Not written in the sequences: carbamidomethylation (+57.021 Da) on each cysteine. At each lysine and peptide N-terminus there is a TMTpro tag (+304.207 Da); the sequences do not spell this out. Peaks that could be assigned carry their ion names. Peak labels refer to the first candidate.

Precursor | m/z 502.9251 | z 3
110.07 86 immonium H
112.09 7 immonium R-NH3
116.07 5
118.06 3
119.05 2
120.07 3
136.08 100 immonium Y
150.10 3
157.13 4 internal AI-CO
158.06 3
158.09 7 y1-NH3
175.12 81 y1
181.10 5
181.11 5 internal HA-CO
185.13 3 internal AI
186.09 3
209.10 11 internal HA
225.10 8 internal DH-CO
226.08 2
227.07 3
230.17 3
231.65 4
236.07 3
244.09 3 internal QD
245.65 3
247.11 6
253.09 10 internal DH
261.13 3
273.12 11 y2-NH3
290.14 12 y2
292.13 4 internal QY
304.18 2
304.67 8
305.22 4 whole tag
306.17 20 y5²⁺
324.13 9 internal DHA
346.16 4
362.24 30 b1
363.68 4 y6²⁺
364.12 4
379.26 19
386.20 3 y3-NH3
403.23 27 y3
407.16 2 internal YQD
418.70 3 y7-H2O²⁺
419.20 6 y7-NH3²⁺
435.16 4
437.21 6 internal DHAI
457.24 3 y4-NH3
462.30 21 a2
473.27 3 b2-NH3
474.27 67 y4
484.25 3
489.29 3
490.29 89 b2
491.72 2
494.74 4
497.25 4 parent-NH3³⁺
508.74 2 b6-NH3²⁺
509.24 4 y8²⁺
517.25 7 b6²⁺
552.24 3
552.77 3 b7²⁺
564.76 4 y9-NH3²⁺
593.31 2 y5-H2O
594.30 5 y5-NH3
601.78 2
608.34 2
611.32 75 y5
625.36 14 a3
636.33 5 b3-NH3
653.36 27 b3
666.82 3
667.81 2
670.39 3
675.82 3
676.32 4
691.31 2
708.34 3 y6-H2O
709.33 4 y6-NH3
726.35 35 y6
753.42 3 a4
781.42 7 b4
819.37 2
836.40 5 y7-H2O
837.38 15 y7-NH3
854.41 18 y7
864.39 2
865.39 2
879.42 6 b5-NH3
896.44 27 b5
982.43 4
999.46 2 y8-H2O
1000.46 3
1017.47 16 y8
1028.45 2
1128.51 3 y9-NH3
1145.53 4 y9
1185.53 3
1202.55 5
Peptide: GQYQDHAIDR, 99%
Chemical formula: C58[13C]7H100N18[15N]2O21; Precursor error: -0.8 ppm; Bonds covered: 9 of 9; From protein: Scaffold attachment factor B2 (SAFB2, Q14151); Residues: 774-783; Measured neutral mass: 1505.753 Da

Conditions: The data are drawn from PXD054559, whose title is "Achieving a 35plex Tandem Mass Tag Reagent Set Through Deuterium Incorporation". Source organism: Homo sapiens. The sample was digested using trypsin. Fragmentation was carried out by HCD.